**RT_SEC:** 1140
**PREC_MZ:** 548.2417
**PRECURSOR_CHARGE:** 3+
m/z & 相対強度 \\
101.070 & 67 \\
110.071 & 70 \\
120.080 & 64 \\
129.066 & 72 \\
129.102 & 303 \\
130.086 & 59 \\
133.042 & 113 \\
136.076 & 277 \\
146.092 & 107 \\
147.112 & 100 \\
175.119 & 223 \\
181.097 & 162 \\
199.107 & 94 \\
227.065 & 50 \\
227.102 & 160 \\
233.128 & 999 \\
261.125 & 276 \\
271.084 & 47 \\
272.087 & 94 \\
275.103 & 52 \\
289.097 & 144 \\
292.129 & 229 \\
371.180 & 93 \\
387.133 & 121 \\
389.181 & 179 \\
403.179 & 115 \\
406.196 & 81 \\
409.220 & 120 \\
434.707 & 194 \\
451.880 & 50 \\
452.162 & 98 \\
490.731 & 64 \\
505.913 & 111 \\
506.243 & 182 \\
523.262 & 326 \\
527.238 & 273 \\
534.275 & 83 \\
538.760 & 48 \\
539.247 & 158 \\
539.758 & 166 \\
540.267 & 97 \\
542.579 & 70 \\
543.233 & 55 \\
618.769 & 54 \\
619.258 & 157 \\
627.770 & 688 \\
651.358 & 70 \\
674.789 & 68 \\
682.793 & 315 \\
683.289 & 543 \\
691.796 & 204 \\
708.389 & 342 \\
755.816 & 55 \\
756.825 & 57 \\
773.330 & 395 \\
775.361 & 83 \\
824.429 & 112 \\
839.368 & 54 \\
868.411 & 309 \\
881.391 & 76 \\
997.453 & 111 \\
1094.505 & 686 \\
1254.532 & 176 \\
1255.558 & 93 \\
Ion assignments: 175.119 = y1; 409.220 = y3; 523.262 = y4; 651.358 = y5; 708.389 = y6; 868.411 = y7; 434.707 = y7^2; 997.453 = y8; 1094.505 = y9; 1254.532 = y10; 627.770 = y10^2; 691.796 = y11^2; 773.330 = y12^2; 261.125 = b2; 389.181 = b3; 506.243 = y4-NH3; 539.247 = y9-NH3^2; 618.769 = y10-H2O^2; 619.258 = y10-NH3^2; 682.793 = y11-H2O^2; 683.289 = y11-NH3^2; 233.128 = a2; 199.107 = int. PE-CO; 227.102 = int. PE; 289.097 = int. QC[Carbamidomethyl]; 292.129 = int. YQ; 387.133 = int. C[Carbamidomethyl]PE; 452.162 = int. YQC[Carbamidomethyl]; 101.070 = Imm-Q; 120.080 = Imm-F; 133.042 = Imm-C(cam); 136.076 = Imm-Y
Candidate: PYQC[Carbamidomethyl]PEC[Carbamidomethyl]GKNFSR
Reliability: 0.99
Formula: C69H103N21O22S2; Intensity explained: 73%; Measured neutral mass: 1641.703 Da

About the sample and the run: Experimental condition: run type: standard. Fragmentation by HCD. Material: synthetic peptides.